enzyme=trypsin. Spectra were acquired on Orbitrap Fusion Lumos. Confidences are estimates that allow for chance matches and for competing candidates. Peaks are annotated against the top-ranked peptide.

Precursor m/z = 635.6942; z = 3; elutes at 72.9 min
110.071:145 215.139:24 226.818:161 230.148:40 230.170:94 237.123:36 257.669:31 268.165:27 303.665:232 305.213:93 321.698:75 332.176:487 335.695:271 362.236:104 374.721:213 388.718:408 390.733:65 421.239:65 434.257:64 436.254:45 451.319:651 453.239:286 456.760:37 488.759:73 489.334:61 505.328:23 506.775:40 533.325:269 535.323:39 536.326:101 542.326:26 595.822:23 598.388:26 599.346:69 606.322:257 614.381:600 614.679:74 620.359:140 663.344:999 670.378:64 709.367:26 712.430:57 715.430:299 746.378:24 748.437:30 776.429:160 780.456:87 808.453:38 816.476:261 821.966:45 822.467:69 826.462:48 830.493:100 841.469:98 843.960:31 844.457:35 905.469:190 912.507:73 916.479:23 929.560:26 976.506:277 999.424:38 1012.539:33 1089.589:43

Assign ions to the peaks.
451.319 -> y1 +K[TMTpro], 614.381 -> y2 +Y, 715.430 -> y3 +T, 816.476 -> y4 +T, 929.560 -> y5 +L, 362.236 -> b1 +[TMTpro]-G, 606.322 -> b3 +PM[Oxidation], 663.344 -> b4 +G, 776.429 -> b5 +L, 905.469 -> b6 +E, 976.506 -> b7 +A, 1089.589 -> b8 +L, 542.326 -> b3-CH4SO, 599.346 -> b4-CH4SO, 712.430 -> b5-CH4SO, 841.469 -> b6-CH4SO, 912.507 -> b7-CH4SO, 748.437 -> a5, 215.139 -> internal LT, 305.213 -> intact tag

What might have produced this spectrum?
[TMTpro]-GPM[Oxidation]GLEALTTYK[TMTpro]
How sure: confident
Alternative assignments: none close

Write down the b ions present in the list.
b1, b3, b4, b5, b6, b7 and b8.

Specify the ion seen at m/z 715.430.
m/z 715.430 is assigned as y3, that is, the last 3 residues (TYK), charge 1+.

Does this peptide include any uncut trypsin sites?
None present.

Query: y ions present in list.
y1, y2, y3, y4 and y5.